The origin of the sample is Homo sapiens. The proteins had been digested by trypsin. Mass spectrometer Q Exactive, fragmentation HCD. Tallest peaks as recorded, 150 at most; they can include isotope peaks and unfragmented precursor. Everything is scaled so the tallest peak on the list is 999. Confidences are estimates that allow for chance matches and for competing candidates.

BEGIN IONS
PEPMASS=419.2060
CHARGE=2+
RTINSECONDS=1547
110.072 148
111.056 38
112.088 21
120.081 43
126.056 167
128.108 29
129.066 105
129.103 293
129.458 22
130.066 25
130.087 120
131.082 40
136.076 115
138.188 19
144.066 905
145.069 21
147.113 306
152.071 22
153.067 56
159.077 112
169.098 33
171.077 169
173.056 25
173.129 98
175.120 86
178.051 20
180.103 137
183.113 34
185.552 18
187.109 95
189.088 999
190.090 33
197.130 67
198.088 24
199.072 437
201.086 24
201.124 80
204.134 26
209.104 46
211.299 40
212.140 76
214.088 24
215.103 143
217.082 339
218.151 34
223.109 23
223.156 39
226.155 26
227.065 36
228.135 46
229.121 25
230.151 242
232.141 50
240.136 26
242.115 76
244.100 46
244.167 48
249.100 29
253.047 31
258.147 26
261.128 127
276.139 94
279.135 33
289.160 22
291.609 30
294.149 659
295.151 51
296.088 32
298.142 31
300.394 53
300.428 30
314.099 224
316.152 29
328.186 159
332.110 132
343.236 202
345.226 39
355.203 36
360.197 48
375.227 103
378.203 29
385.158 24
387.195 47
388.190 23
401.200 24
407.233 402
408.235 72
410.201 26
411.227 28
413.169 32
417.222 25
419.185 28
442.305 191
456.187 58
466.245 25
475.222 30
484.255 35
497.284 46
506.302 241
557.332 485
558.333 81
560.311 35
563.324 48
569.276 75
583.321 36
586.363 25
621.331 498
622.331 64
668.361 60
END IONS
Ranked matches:
#1 DTDVIM[Oxidation]K [0.98]
PTMs: oxidation on M6; Formula: C34H60N8O14S; Precursor mass error: +3.0 ppm; Matched intensity: 60%; From protein: Cyclic GMP-AMP synthase (CGAS, Q8N884); Protein's organism: Homo sapiens; Measured neutral mass: 836.397 Da; Residues whose order the peaks leave open: D1-T2
Matched peaks:
147.113  y1
294.149  y2
407.233  y3
506.302  y4
621.331  y5
217.082  b2
332.110  b3
129.103  y1-18
130.087  y1-17
230.151  y2-64
276.139  y2-18
343.236  y3-64
442.305  y4-64
557.332  y5-64
199.072  b2-18
314.099  b3-18
413.169  b4-18
189.088  a2
410.201  prec-18(2+)
187.109  internal-DV-28
215.103  internal-DV
261.128  internal-IM[Oxidation]
298.142  internal-TDV-18
316.152  internal-TDV
328.186  internal-DVI
360.197  internal-VIM[Oxidation]
475.222  internal-DVIM[Oxidation]
190.090  a2 iso1
295.151  y2 iso1
408.235  y3 iso1
558.333  y5-64 iso1
622.331  y5 iso1